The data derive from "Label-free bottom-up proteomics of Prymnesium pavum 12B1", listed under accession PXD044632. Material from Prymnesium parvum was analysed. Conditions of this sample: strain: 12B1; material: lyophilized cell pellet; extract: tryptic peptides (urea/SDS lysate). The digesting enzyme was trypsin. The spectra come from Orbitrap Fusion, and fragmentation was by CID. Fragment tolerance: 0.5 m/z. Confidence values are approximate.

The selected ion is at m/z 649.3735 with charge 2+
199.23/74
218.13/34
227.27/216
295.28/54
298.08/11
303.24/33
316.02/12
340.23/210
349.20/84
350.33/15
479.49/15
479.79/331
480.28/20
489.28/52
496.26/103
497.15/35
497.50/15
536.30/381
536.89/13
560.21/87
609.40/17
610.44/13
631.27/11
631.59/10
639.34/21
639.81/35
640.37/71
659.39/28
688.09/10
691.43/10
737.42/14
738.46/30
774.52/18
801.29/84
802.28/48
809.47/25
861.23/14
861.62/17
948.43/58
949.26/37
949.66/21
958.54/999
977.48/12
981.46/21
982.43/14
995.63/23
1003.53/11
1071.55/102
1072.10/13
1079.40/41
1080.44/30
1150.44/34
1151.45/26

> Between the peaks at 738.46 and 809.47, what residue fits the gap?
The distance between the peaks is 71.01, which fits the residue mass of alanine (A), 71.04.

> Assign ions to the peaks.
{"a2": 199.23, "b2": 227.27, "y3": 303.24, "b3": 340.23, "y10++": 479.79, "y5": 489.28, "a5": 496.26, "y11++": 536.30, "y6": 560.21, "b6": 639.34, "precursor-H2O++": 640.37, "y7": 659.39, "b7": 738.46, "b8": 809.47, "y10": 958.54, "b10": 995.63, "y11": 1071.55}

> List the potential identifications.
LLLPSDVASVGAR
P(correct): 99%
Competing matches: none